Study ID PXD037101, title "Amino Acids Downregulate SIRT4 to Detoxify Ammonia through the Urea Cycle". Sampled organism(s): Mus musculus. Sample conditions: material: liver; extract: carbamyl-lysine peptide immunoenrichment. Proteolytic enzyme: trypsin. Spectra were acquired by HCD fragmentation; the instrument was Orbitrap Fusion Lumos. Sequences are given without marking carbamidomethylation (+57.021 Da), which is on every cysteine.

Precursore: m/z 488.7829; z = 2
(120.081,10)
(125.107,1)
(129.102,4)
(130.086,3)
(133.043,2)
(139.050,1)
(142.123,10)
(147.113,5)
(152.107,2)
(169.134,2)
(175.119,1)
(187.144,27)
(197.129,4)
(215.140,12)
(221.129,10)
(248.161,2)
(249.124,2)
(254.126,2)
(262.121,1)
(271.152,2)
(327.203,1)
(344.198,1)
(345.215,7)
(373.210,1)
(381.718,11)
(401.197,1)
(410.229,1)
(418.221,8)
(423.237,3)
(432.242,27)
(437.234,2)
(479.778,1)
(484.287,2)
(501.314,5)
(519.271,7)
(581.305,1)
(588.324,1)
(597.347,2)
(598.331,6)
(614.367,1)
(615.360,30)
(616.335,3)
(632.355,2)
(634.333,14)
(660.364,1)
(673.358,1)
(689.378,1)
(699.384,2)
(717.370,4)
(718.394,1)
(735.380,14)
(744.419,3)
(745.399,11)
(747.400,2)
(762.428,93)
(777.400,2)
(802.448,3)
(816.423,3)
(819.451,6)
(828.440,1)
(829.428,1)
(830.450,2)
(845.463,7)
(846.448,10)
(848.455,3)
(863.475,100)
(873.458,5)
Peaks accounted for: 147.11 is y1+ +K, 248.16 is y2+ +T, 345.22 is y3+ +P, 501.31 is y4+ +R, 615.36 is y5+ +N, 762.43 is y6+ +F, 381.72 is y6++, 863.48 is y7+ +T, 432.24 is y7++, 215.14 is b2+ +IT, 632.36 is b5+ +FNR, 830.45 is b7+ +PT, 129.10 is y1-H2O+, 130.09 is y1-NH3+, 327.20 is y3-H2O+, 484.29 is y4-NH3+, 597.35 is y5-H2O+, 598.33 is y5-NH3+, 744.42 is y6-H2O+, 745.40 is y6-NH3+, 845.46 is y7-H2O+, 846.45 is y7-NH3+, 423.24 is y7-H2O++, 197.13 is b2-H2O+, 344.20 is b3-H2O+, 187.14 is a2+, 479.78 is prec-H2O++, 221.13 is int TF-CO, 249.12 is int TF, 262.12 is int FN, 271.15 is int NR, 418.22 is int FNR, 519.27 is int TFNR, 120.08 is immonium F
ID: ITFNRPTK
Confidence in the match: 0.99
Mods: none
Elemental formula: C44H73N13O12
Intensity explained: 81%
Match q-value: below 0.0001
Precursor neutral mass: 975.551 Da
Order not shown by the fragments: none